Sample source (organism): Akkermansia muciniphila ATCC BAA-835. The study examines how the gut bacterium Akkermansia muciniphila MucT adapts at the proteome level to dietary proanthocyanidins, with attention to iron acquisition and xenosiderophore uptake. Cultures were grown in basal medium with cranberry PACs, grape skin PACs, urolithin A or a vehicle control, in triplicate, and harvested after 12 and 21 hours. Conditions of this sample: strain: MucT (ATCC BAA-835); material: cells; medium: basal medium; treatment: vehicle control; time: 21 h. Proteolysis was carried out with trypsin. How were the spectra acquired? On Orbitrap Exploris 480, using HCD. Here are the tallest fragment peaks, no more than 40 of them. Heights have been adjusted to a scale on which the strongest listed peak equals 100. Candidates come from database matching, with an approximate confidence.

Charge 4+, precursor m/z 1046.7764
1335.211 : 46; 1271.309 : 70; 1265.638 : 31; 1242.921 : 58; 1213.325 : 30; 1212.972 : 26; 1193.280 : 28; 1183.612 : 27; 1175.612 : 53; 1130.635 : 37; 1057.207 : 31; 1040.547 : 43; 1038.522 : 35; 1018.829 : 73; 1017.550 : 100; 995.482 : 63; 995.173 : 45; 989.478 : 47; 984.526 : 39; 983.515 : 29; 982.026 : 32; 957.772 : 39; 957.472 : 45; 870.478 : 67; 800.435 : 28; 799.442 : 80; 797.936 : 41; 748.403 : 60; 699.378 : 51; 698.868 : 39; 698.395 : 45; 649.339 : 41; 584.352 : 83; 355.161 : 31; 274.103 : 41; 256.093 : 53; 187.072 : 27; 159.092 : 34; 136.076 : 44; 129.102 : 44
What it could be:
1) DASVSFSEEDINRYLASSIHPQQHGTLAIFATNPAAGIR 90%
PTMs: none
Molecular formula: C183H283N53O60
Explained intensity: 44%
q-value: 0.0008
Precursor neutral mass: 4183.076 Da
Fragment ions: 584.35 -> y6, 698.40 -> y7, 799.44 -> y8, 870.48 -> y9, 1017.55 -> y10, 1130.64 -> y11, 982.03 -> y19²⁺, 1193.28 -> y33³⁺, 1271.31 -> y35³⁺, 187.07 -> b2, 274.10 -> b3, 1018.83 -> b28³⁺, 256.09 -> b3-H2O, 355.16 -> b4-H2O, 136.08 -> imm(Y)